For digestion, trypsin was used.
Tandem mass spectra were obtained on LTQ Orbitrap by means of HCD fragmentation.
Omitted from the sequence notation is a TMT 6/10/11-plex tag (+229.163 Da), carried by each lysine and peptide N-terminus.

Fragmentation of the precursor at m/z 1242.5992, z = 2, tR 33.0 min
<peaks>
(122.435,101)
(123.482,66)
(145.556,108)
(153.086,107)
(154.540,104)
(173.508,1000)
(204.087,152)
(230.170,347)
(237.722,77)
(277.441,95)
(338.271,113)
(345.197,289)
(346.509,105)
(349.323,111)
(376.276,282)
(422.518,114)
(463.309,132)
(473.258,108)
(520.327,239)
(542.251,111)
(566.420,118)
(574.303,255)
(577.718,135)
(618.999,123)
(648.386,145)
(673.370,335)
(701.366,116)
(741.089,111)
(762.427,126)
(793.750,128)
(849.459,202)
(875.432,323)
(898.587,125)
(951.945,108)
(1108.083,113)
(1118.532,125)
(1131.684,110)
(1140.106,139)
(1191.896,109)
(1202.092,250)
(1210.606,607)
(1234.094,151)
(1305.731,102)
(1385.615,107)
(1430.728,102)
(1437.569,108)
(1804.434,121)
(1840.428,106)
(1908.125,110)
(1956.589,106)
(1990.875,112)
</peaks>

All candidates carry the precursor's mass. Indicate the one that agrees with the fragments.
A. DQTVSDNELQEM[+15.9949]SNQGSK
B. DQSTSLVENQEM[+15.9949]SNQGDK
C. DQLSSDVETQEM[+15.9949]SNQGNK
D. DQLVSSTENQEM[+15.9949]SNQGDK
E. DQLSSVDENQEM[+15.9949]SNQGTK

Choice A (DQTVSDNELQEM[+15.9949]SNQGSK). Matched b and y ions by option: 12 for A, 3 for B, 5 for C, 3 for D and 4 for E.

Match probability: 99%
Fragment annotation:
intact tag	230.170
b1	345.197
y1	376.276
y2	463.309
b2	473.258
y3	520.327
b3	574.303
y4	648.386
b4	673.370
y5	762.427
y6	849.459
b6	875.432
b8	1118.532
parent-64^2	1210.606
parent-17^2	1234.094